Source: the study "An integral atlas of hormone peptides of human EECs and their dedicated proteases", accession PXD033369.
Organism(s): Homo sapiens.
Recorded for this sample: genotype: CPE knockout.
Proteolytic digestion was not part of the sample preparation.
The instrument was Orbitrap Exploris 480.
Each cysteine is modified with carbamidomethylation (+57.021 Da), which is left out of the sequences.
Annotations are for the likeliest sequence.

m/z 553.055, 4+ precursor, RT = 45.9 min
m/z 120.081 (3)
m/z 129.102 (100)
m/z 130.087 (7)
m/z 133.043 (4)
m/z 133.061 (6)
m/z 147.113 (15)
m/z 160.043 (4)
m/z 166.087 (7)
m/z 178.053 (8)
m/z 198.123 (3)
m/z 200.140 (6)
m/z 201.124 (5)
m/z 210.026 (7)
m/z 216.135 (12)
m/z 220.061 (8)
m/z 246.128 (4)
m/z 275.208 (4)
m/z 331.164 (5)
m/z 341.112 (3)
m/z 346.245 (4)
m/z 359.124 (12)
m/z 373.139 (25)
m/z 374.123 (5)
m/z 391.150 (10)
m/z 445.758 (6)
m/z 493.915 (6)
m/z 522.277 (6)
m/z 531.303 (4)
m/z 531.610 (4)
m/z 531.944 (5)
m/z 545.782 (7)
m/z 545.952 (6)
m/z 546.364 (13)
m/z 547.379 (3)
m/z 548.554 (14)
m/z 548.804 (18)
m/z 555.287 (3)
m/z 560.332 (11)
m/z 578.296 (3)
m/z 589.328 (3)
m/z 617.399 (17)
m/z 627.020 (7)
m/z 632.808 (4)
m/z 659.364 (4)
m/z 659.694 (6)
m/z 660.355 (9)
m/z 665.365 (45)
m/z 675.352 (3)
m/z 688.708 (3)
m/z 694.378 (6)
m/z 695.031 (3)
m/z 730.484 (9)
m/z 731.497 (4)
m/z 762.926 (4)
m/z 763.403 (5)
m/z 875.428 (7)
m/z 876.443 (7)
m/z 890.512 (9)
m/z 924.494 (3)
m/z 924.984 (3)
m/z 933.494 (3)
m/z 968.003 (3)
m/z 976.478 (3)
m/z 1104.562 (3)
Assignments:
m/z 147.113: y(1) +K
m/z 275.208: y(2) +K
m/z 346.245: y(3) +A
m/z 546.364: y(5) +SI
m/z 617.399: y(6) +A
m/z 730.484: y(7) +L
m/z 890.512: y(8) +C
m/z 445.758: y(8)²⁺
m/z 560.332: y(10)²⁺ +TK
m/z 675.352: y(12)²⁺ +DD
m/z 589.328: y(15)³⁺ +LFR
m/z 627.020: y(16)³⁺ +L
m/z 665.365: y(17)³⁺ +D
m/z 216.135: b(2) +SK
m/z 331.164: b(3) +D
m/z 166.087: b(3)²⁺
m/z 545.782: b(9)²⁺
m/z 660.355: b(11)²⁺ +TK
m/z 493.915: b(12)³⁺ +C
m/z 531.610: b(13)³⁺ +L
m/z 555.287: b(14)³⁺ +A
m/z 968.003: b(17)²⁺ +SIA
m/z 129.102: y(1)-H2O
m/z 130.087: y(1)-NH3
m/z 198.123: b(2)-H2O
m/z 548.554: prec-H2O⁴⁺
m/z 548.804: prec-NH3⁴⁺
m/z 200.140: internal AK
m/z 201.124: internal SI
m/z 120.081: Imm-F
m/z 133.043: Imm-C(cam)
m/z 531.944: b(13)³⁺+i
Proposed peptide: SKDLLFRDDTKCLASIAKK (0.99)
Modifications: only the fixed ones; Formula: C96H165N27O30S; Explained intensity: 67%; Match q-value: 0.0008; From protein: Serotransferrin (TF, Q29443); Position in protein: 652-670; Protein's organism: Bos taurus; Neutral mass: 2208.191 Da; Order not shown by the fragments: S1-K2, L5-R7, T10-K11, S15-I16